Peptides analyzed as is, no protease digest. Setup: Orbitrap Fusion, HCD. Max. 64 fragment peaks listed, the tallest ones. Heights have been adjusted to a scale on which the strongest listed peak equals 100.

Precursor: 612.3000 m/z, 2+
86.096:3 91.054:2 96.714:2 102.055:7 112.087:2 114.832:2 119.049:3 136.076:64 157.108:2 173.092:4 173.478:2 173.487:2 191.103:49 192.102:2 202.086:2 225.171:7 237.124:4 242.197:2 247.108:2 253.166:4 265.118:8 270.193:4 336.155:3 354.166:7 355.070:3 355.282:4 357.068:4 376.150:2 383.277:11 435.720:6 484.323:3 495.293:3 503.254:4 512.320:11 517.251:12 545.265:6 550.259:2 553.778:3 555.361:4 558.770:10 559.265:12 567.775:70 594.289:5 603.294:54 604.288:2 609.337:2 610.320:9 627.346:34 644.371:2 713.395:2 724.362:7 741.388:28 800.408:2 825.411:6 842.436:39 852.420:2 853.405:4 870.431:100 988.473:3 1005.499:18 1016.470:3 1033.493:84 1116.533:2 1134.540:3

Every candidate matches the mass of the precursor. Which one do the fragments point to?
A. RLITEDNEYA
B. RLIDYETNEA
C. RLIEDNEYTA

C, sequence RLIEDNEYTA.

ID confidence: almost certain
Matched peaks:
ion	m/z
imm. L/I	86.096
imm. E	102.055
imm. R-NH3	112.087
imm. Y	136.076
y2-H2O	173.092
y2	191.103
internal YT-CO	237.124
a2	242.197
internal YT-H2O	247.108
b2-NH3	253.166
internal YT	265.118
b2	270.193
y3-H2O	336.155
y3	354.166
a3	355.282
b3	383.277
b7^2+	435.720
a4	484.323
b4-NH3	495.293
b4	512.320
b8^2+	517.251
b9-H2O^2+	558.770
b9-NH3^2+	559.265
b9^2+	567.775
precursor-H2O^2+	603.294
b5-H2O	609.337
b5-NH3	610.320
b5	627.346
a6	713.395
b6-NH3	724.362
b6	741.388
a7	842.436
b7-H2O	852.420
b7-NH3	853.405
b7	870.431
a8	1005.499
b8-NH3	1016.470
b8	1033.493
b9-H2O	1116.533
b9	1134.540